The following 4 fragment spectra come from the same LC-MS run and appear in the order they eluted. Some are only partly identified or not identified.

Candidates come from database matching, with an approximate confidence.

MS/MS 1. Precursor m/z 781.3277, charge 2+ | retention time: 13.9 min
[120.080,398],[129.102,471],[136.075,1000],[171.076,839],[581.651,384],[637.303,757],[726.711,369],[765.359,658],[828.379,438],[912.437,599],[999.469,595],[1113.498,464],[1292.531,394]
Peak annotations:
637.30 y7
765.36 y9 +GA
912.44 y10 +F
999.47 y11 +S
1113.50 y13 +GG
120.08 imm. F
Putative peptide: SSCGGGGGSFGAGGGFGSR, 0.90
Error: +2.1 ppm; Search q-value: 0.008; Precursor neutral mass: 1560.641 Da; Specificity: one end was not made by the enzyme

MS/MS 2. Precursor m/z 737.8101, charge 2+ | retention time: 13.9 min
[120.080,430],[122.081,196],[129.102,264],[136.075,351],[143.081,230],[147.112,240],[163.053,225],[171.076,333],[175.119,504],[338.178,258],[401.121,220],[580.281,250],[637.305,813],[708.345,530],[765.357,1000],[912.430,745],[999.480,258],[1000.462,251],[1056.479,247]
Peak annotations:
175.12 y1 +R
580.28 y6
637.31 y7 +G
708.35 y8 +A
765.36 y9 +G
912.43 y10 +F
999.48 y11 +S
1056.48 y12 +G
401.12 b6-H2O
163.05 a2
120.08 imm. F
Putative peptide: SCGGGGGSFGAGGGFGSR, 0.90
Error: +0.1 ppm; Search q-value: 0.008; Precursor neutral mass: 1473.606 Da; Specificity: one end was not made by the enzyme

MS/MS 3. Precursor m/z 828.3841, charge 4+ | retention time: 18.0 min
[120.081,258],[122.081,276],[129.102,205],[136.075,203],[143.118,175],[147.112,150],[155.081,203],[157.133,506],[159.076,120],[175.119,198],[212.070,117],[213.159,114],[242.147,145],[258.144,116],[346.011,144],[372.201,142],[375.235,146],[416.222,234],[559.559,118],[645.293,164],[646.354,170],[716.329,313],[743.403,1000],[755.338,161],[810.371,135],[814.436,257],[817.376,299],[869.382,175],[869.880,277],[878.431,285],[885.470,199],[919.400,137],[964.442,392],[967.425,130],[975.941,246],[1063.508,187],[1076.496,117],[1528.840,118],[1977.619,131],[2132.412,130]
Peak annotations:
175.12 y1 +R
375.24 y3 +LS
646.35 y6 +GVD
743.40 y7 +P
372.20 y7++
814.44 y8 +A
885.47 y9 +A
755.34 b13++
869.88 b16++ +GGD
919.40 b17++ +V
967.43 b18-H2O++
Putative peptide: N[+0.9840]HEEEMNALRGQVGGDVNVEMDAAPGVDLSR, 0.40 / NHEEEMN[+0.9840]ALRGQVGGDVNVEMDAAPGVDLSR, 0.25 / NHEEEMNALRGQVGGDVNVEMDAAPGVDLSR selected as M+1, 0.15 / NHEEEMNALRGQ[+0.9840]VGGDVNVEMDAAPGVDLSR, 0.05
Precursor neutral mass: 3309.507 Da

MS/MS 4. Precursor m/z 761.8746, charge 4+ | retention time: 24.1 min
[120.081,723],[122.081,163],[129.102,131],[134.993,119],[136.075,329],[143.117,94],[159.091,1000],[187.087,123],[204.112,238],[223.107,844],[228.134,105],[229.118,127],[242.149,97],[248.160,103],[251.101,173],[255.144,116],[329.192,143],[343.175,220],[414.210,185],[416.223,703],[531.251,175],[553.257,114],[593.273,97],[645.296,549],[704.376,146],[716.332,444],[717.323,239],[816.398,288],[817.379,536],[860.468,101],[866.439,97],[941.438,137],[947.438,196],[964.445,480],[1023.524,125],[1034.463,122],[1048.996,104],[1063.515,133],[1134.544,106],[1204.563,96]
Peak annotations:
329.19 y3 +GPR
416.22 y4 +S
531.25 y5 +D
645.30 y6 +N
716.33 y7 +A
817.38 y8 +T
964.45 y9 +F
1063.52 y10 +V
251.10 b2 +SY
255.14 y2-NH3
223.11 a2
229.12 int EV
120.08 imm. F
136.08 imm. Y
159.09 imm. W
Putative peptide: SYWKSLGISPFHEFAEVVFTANDSGPR selected as M+3, 0.90
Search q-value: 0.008; Precursor neutral mass: 3043.469 Da (M+3 peak)

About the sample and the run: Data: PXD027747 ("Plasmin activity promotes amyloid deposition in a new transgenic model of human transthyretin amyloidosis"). The sample material stems from Mus musculus. Congo red positive areas laser capture microdissected from formalin-fixed paraffin sections, Zwittergent/EDTA extraction, DTT reduction, trypsin digestion; nanoLC Easy-Spray C18 on Q Exactive Plus, HCD top 10. The peptides result from digestion with trypsin. These are HCD spectra.